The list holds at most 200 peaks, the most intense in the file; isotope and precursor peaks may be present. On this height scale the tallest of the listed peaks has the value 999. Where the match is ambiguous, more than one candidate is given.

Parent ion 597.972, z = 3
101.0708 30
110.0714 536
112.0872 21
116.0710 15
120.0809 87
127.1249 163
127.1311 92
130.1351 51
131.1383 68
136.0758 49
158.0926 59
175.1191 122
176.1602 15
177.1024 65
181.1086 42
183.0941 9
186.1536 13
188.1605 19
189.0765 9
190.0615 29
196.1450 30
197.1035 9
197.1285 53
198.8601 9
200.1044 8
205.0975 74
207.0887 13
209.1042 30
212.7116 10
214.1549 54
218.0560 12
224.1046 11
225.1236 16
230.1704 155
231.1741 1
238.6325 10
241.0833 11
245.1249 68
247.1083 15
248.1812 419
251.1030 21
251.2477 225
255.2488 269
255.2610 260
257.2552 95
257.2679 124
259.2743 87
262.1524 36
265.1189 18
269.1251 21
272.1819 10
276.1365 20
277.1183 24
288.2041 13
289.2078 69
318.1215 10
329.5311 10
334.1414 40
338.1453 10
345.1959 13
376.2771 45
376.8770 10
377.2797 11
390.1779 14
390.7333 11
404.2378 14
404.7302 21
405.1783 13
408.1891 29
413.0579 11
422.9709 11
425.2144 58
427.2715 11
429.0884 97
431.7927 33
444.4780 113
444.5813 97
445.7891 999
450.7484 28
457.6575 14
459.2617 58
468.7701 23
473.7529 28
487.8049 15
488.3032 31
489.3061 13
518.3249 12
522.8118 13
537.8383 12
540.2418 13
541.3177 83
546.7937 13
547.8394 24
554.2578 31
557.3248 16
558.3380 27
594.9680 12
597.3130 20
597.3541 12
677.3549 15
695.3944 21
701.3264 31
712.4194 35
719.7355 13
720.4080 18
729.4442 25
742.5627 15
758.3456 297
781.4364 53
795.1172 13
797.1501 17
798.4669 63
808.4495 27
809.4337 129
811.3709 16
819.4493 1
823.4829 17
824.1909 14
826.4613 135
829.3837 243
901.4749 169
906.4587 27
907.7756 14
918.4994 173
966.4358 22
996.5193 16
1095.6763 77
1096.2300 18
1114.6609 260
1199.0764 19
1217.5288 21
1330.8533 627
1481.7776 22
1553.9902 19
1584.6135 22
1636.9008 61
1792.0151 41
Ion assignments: y1 +R = 175.1191; y2 +S = 262.1524; y3 +Y = 425.2144; y4 +E = 554.2578; y5 +F = 701.3264; y6 +G = 758.3456; y7 +A = 829.3837; y8 +H = 966.4358; b5 = 712.4194; b6 +N = 826.4613; y1-NH3 = 158.0926; y2-NH3 = 245.1249; y3-NH3 = 408.1891; y7-H2O = 811.3709; y11-NH3 = 1217.5288; b3-NH3 = 541.3177; b5-NH3 = 695.3944; b6-H2O = 808.4495; b6-NH3 = 809.4337; b7-NH3²⁺ = 473.7529; a6 = 798.4669; int(PGN) = 269.1251; int(AGF) = 276.1365; int(GFE) = 334.1414; int(AGFE) = 405.1783; imm. Q = 101.0708; imm. H = 110.0714; imm. R-NH3 = 112.0872; imm. F = 120.0809; imm. Y = 136.0758; tag ion = 230.1704; tag reporter = 127.1249; tag reporter = 127.1311; tag reporter = 130.1351; tag reporter = 131.1383; tag ion isotope = 231.1741
Candidate: (tmt)-QLSPGNHAGFEYSR (near certain)
PTMs: a TMT 6/10/11-plex tag on the N-terminus
Elemental formula: C76[13C]4H119N22[15N]O24
Matched intensity: 33%
Cleavages seen: 9 of 13
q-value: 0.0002
Protein: Cystathionine gamma-lyase (A0A3Q2CUV2)
Observed mass: 1790.894 Da

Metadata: The sample is from Cyprinodon variegatus. Liver proteins extracted in urea/thiourea/CHAPS by sonication, acetone precipitated, trypsin digested, TMT10-plex labelled, pooled, high-pH reversed-phase fractionated into 8 fractions; nanoLC (EASY-nLC) ESI-MS/MS on LTQ Orbitrap Elite. The sample: run type: fraction series; material: liver; sex: male; TMT mix: 5 ethinyl estradiol 100 ng/L pools and 5 solvent control (DMSO) pools; time: 7 days exposure. Cleaved with trypsin. Spectra were acquired on LTQ Orbitrap Elite.